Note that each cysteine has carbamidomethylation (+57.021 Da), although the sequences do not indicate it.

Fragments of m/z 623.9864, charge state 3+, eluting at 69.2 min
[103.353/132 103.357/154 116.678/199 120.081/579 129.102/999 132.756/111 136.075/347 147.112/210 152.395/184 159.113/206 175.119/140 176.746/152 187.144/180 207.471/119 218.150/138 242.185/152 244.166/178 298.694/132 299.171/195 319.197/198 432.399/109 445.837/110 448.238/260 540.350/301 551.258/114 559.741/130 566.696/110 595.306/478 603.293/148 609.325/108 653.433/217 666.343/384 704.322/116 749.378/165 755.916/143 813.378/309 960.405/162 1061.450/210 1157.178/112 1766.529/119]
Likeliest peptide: LKLNAIEQM[Oxidation]MSFETAK
Reliability: 98%
Modified residues: oxidation on M9
Calculated mass: 1868.9376 Da
Mass error: -0.1 ppm
Matched intensity: 49%
Bonds covered: 10 of 15
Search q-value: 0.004
Precursor neutral mass: 1868.937 Da
Order not shown by the fragments: L1-K2, L3-A5, E7-Q8, M10-S11
Explained peaks:
mz,ion
147.112,y1
218.150,y2
319.197,y3
448.238,y4
595.306,y5
813.378,y7
960.405,y8
242.185,b2
540.350,b5
653.433,b6
129.102,y1-H2O
299.171,LNA internal
120.081,Imm-F

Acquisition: For digestion, trypsin was used. Mass spectrometer: Q Exactive HF.